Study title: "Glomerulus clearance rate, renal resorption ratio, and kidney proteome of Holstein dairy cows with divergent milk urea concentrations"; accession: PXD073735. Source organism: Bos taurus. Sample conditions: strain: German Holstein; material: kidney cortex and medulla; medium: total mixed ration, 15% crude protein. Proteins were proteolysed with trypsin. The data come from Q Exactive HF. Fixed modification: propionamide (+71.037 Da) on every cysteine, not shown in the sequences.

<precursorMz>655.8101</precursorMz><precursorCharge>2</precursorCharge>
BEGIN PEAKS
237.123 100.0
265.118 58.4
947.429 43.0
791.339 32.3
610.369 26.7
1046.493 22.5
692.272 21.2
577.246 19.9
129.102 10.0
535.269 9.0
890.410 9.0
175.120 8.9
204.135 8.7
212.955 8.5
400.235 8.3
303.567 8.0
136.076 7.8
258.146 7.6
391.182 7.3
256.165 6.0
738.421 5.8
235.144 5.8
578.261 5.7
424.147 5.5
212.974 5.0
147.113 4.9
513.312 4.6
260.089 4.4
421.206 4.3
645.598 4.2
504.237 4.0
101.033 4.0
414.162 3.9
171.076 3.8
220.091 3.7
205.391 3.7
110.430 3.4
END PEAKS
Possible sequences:
1) TYVGVVDGEDEK, probability 0.99
Elemental formula: C56H87N13O23
Mass error: +1.4 ppm
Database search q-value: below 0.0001
From protein: Villin-1 (VIL1, Q3SZP7)
Location: 206-217
Observed mass: 1309.606 Da
Ions assigned:
m/z 237.123: a2
m/z 265.118: b2
m/z 947.429: y9
m/z 791.339: y7
m/z 1046.493: y10
m/z 692.272: y6
m/z 577.246: y5
m/z 129.102: y1-H2O
m/z 890.410: y8
m/z 136.076: imm(Y)
m/z 258.146: y2-H2O
m/z 391.182: y3
m/z 256.165: internal-VGV
m/z 147.113: y1
m/z 421.206: b4